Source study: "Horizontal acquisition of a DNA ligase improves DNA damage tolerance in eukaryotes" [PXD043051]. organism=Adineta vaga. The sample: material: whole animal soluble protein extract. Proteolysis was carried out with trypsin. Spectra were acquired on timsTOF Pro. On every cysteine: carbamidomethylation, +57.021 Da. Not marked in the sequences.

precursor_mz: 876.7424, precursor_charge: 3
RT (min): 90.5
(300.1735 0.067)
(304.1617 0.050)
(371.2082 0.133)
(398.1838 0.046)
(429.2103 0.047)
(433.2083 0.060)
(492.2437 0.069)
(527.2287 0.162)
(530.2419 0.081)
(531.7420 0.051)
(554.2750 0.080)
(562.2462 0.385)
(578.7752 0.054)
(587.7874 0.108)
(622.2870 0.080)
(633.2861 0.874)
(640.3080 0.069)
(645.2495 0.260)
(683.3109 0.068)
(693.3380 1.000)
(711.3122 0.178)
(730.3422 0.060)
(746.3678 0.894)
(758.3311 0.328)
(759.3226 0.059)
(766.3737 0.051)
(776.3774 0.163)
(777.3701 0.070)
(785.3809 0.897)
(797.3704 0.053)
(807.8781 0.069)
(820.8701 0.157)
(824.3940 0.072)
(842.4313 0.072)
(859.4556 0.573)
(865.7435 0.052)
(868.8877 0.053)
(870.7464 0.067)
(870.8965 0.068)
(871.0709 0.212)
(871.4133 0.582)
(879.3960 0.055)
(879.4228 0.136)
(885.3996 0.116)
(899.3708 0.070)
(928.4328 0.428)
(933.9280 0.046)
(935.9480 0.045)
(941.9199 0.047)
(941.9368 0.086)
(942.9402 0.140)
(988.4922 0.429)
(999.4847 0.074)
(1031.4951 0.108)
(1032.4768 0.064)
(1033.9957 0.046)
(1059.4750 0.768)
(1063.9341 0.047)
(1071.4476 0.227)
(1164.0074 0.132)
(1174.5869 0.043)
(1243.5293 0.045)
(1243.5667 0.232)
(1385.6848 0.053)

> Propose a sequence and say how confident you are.
1. DFNHMIPGM[+15.9949]PSPNWEIIAEEER, highly likely

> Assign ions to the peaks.
304.1617 = y2 | 398.1838 = internal-PNW | 433.2083 = y3 | 527.2287 = internal-PNWE | 562.2462 = y4 | 578.7752 = y9-H2O(2+) | 587.7874 = y9(2+) | 633.2861 = y5 | 640.3080 = internal-PNWEI | 645.2495 = b5 | 693.3380 = y11(2+) | 711.3122 = internal-PSPNWE | 730.3422 = a6 | 746.3678 = y6 | 758.3311 = b6 | 776.3774 = y13-H2O(2+) | 785.3809 = y13(2+) | 842.4313 = y7-NH3 | 859.4556 = y7 | 870.7464 = precursor-H2O(3+) | 871.0709 = precursor-NH3(3+) | 871.4133 = precursor-NH3(3+) isotope | 935.9480 = y16(2+) | 941.9199 = b16(2+) | 988.4922 = y8 | 1033.9957 = b18(2+) | 1174.5869 = y9 | 1243.5293 = b11 | 1385.6848 = y11

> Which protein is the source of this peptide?
C-CAP/cofactor C-like domain-containing protein (EDS130_LOCUS23204, A0A815AWZ3, Adineta ricciae), residues 301 to 322.

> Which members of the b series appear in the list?
b5, b6, b11, b16 and b18.

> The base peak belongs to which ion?
That's y11(2+) at m/z 693.3380, in other words the last 11 residues (PNWEIIAEEER), charge 2+.